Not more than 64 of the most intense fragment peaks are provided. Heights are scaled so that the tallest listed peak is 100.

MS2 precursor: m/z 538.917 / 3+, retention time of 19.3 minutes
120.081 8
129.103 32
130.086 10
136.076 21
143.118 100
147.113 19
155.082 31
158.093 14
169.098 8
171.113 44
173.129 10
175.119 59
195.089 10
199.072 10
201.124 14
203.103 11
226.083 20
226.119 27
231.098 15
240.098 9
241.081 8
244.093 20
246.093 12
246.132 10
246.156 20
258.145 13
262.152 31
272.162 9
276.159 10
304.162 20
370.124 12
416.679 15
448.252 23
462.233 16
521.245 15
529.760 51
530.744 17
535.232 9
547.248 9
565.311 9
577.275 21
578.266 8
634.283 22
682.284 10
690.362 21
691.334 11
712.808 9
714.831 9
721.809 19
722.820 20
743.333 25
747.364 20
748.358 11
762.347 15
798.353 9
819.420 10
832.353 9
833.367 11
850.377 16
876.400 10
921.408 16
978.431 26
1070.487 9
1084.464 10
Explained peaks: 143.12 a2, 158.09 y1-17, 171.11 b2, 175.12 y1, 272.16 b3, 304.16 y2, 535.23 y9-17(2+), 547.25 y4, 634.28 y5, 722.82 y12(2+), 747.36 y6, 850.38 b8-18, 876.40 y7
Sequences that fit:
  AVTEQGH[Oxidation]ELSNEER, probability 0.50
Measured neutral mass: 1613.729 Da

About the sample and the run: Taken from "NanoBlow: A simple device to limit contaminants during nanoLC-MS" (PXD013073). Sample from Mus musculus. The sample: material: brain tryptic digest; dose: 100 ng peptide injected. For digestion, trypsin was used. MS2 spectra: HCD, acquired on Q Exactive.